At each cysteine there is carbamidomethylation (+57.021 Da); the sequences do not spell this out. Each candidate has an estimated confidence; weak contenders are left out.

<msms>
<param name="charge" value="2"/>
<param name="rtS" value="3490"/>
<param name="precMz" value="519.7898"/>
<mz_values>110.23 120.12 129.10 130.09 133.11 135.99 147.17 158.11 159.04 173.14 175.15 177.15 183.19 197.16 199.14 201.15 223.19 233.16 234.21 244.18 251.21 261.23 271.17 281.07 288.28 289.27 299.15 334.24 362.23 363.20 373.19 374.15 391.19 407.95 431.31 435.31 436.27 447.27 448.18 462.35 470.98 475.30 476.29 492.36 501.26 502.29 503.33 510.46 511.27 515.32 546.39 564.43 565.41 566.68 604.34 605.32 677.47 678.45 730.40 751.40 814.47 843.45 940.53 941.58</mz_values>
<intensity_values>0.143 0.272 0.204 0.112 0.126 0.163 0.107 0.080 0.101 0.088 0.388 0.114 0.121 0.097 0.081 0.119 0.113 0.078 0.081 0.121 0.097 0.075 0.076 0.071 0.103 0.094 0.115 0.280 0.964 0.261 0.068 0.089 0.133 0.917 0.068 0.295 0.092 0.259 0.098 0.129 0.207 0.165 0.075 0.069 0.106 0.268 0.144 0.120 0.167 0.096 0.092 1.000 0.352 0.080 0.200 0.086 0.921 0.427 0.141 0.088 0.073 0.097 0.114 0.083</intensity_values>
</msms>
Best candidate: [Gln->pyro-Glu]-QLHIEFLR [99%]
Elemental formula: C49H75N13O12
Calculated monoisotopic mass: 1037.5658 Da
Matched intensity: 62%
Backbone bonds with an ion: 6 of 7
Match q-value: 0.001
Residues the ladder does not order: Q1-L2
Matched peaks: y1 = 175.15; y2 = 288.28; y3 = 435.31; y4 = 564.43; y5 = 677.47; y6 = 814.47; y6^2+ = 407.95; b3 = 362.23; b4 = 475.30; b5 = 604.34; b6 = 751.40; y1-NH3 = 158.11; y2-NH3 = 271.17; a2 = 197.16; a3 = 334.24; a4 = 447.27; Imm-H = 110.23; Imm-F = 120.12; b3 isotope = 363.20; y3 isotope = 436.27; y4 isotope = 565.41; b5 isotope = 605.32; y5 isotope = 678.45

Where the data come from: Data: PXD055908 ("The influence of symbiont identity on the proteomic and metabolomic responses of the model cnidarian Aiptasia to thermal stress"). The analysed material came from Exaiptasia diaphana. Sample conditions: material: host tissue fraction (symbionts removed). The protein sample was treated with trypsin for digestion. Note that the data were acquired on Orbitrap Fusion Lumos with HCD fragmentation. Fragment tolerance: 0.5 m/z.